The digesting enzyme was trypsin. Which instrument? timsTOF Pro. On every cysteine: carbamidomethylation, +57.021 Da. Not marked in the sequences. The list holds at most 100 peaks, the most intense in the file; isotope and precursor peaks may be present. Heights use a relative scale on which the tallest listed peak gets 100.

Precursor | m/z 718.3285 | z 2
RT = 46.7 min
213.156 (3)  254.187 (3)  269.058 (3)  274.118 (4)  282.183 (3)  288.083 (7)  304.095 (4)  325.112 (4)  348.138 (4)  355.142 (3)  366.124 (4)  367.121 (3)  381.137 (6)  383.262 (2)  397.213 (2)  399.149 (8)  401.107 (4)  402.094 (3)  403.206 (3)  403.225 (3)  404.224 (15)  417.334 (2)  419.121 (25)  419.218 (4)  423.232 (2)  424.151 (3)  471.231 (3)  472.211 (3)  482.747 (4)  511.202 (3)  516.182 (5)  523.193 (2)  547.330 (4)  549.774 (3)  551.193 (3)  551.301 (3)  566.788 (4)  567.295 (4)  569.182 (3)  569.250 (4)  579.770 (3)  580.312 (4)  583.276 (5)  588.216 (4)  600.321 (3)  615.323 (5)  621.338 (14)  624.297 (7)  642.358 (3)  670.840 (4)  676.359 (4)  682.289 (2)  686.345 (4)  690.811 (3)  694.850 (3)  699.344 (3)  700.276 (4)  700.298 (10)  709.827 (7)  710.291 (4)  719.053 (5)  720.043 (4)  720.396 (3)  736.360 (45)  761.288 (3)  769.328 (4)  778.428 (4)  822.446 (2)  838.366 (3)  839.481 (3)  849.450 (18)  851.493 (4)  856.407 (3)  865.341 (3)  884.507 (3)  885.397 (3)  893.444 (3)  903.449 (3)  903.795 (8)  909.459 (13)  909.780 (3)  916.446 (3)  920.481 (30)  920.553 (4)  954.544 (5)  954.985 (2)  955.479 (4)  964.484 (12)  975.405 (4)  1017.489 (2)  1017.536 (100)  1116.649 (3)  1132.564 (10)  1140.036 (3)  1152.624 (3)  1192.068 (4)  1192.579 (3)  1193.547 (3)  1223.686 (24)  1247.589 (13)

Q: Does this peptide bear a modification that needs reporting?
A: No modification to report.

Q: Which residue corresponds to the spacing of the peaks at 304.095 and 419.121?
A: The residue matching the gap of 115.026 is aspartate (D), residue mass 115.027.

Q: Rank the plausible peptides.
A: GMDDPALDAFLDR (99%)

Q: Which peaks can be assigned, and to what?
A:
mz,ion
282.18,int. PAL
304.10,b3+
399.15,int. DDPA
401.11,b4-H2O+
403.23,y3+
419.12,b4+
516.18,b5+
566.79,y10++
567.30,y10++ iso1
621.34,y5+
624.30,y11++
682.29,b7-H2O+
700.30,b7+
709.83,precursor-NH3++
736.36,y6+
849.45,y7+
903.45,y8-NH3+
920.48,y8+
1017.54,y9+
1132.56,y10+
1247.59,y11+

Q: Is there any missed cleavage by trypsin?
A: It has none.

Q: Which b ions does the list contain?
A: b3, b4, b5 and b7.

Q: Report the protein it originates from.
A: DUF4350 domain-containing protein (CCNA_00600, A0A0H3C665), residues 352 to 364.